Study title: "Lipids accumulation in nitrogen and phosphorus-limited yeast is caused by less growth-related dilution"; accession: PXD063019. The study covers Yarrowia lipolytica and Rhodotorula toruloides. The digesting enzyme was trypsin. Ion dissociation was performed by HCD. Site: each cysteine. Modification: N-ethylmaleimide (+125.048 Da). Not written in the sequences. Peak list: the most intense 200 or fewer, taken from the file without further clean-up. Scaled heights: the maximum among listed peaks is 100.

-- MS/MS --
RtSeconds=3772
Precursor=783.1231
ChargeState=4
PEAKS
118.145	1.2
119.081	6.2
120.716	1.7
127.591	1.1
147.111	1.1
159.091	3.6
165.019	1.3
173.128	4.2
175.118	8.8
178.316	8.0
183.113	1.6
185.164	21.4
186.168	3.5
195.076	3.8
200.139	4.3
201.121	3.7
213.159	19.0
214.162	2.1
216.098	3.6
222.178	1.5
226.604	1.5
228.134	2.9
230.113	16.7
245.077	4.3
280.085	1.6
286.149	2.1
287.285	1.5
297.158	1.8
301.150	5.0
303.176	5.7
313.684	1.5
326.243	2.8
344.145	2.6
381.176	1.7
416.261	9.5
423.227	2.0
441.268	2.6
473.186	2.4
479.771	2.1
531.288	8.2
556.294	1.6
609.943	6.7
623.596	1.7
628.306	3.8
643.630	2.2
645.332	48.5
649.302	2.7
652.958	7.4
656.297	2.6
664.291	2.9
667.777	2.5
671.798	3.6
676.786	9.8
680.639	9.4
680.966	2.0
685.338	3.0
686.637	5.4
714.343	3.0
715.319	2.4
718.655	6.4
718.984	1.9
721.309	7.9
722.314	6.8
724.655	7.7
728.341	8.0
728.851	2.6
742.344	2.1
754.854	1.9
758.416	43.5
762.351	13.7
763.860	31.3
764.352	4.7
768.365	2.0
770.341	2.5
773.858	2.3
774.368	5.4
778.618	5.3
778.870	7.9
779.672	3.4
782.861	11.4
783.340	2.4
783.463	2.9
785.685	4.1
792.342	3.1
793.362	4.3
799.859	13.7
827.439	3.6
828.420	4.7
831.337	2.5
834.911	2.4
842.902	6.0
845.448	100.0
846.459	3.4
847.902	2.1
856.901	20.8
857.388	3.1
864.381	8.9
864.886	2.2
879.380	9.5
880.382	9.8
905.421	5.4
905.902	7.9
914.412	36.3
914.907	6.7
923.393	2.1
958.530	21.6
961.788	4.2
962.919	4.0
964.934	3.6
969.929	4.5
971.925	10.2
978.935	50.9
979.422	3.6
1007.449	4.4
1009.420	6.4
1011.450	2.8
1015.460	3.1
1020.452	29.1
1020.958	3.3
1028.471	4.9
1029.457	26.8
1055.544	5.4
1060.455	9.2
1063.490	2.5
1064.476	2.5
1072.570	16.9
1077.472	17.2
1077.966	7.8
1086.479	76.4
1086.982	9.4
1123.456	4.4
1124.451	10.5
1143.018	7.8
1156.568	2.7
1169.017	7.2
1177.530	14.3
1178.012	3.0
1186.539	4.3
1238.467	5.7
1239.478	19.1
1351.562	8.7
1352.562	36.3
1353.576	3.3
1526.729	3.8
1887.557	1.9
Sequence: TQAGQDGQHHPGQLAWDETNLSLNDLQR
How sure: very high
Mods: none
Theoretical neutral mass: 3128.4660 Da
Share of listed intensity explained: 65%
Bonds covered: 19 of 27
Order not shown by the fragments: T1-Q2, G4-H9, P11-Q13
Ions assigned:
mz,ion
159.091,imm. W
173.128,internal LS-CO
175.118,y1
183.113,internal LS-H2O
200.139,internal NL-CO
201.121,internal LS
216.098,internal TN
228.134,internal NL
230.113,b2
245.077,internal DE
286.149,y2-NH3
301.150,b3
303.176,y2
416.261,y3
423.227,y7^2
479.771,y8^2
531.288,y4
609.943,b17^3
628.306,y5-NH3
645.332,y5
652.958,b18^3
671.798,b13^2
686.637,b19^3
724.655,b20^3
728.341,b14^2
754.854,b15-H2O^2
758.416,y6
762.351,b21^3
763.860,b15^2
778.618,parent-H2O^4
778.870,parent-NH3^4
827.439,y7-H2O
828.420,y7-NH3
845.448,y7
846.459,y7 13C
847.902,b16-H2O^2
856.901,b16^2
905.421,b25^3
905.902,b17-NH3^2
914.412,b17^2
914.907,b17^2 13C
923.393,b9
958.530,y8
969.929,b18-H2O^2
978.935,b18^2
1020.452,b19-H2O^2
1020.958,b19-H2O^2 13C
1029.457,b19^2
1055.544,y9-NH3
1060.455,b10
1072.570,y9
1077.472,b20-H2O^2
1077.966,b20-H2O^2 13C
1086.479,b20^2
1086.982,b20^2 13C
1143.018,b21^2
1177.530,b22-H2O^2
1178.012,b22-NH3^2
1186.539,b22^2
1526.729,b15
Probable second peptide in the scan: IVLDDESAGGCGFR (2+, m/z 782.36): b2 213.159, b3 326.243, b4 441.268, b5 556.294, y5 664.291, b6 685.338, y6 721.309, y7 792.342, y8 879.380, y11 1238.467, y12 1351.562